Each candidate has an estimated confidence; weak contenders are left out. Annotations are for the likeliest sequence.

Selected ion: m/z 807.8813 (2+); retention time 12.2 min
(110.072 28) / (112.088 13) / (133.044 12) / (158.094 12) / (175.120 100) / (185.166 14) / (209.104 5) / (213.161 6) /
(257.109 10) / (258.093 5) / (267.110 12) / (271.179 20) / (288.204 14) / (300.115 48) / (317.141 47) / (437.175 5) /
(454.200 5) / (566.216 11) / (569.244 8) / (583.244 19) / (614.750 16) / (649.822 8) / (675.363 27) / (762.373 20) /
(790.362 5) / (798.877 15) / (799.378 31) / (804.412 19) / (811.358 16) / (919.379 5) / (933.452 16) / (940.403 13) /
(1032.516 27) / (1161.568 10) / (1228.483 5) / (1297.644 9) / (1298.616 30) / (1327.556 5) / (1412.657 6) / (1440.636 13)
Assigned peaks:
175.120	y1
288.204	y2
675.363	y6
804.412	y7
933.452	y8
1032.516	y9
1161.568	y10
1298.616	y11
649.822	y11^2
317.141	b2
454.200	b3
583.244	b4
811.358	b6
940.403	b7
1228.483	b10
614.750	b10^2
1327.556	b11
1440.636	b12
158.094	y1-NH3
271.179	y2-NH3
300.115	b2-NH3
437.175	b3-NH3
566.216	b4-NH3
133.044	a1
1412.657	a12
798.877	precursor-H2O^2
799.378	precursor-NH3^2
185.166	VL-CO internal
213.161	VL internal
267.110	HE internal
110.072	Imm-H
112.088	Imm-R-NH3
Call: C(cam)RHEVEQ(deam)GC(cam)AVLR
P(correct): 99%
Mods: carbamidomethylation on C1, deamidation on Q7 and carbamidomethylation on C9 | Chemical formula: C64H107N23O22S2 | Calculated mass: 1613.7402 Da | Matched intensity: 90% | Cleavages seen: 9 of 12 | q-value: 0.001 | Source protein: Talin rod domain-containing protein 1 (TLNRD1, Q9H1K6) | Location: 156-168 | Species: Homo sapiens | Order taken from the database: C1-R2, G8-A10

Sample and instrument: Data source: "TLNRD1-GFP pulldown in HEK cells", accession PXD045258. The sample was taken from Homo sapiens. Conditions of this sample: strain: HEK293T; material: cell lysate; genotype: transient expression of GFP-TLNRD1; treatment: GFP-TLNRD1 bait; medium: DMEM with 10% fetal bovine serum; extract: GFP-Trap pulldown. The peptides result from digestion with trypsin. Fragmentation was carried out by HCD, with Orbitrap Fusion Lumos as the instrument.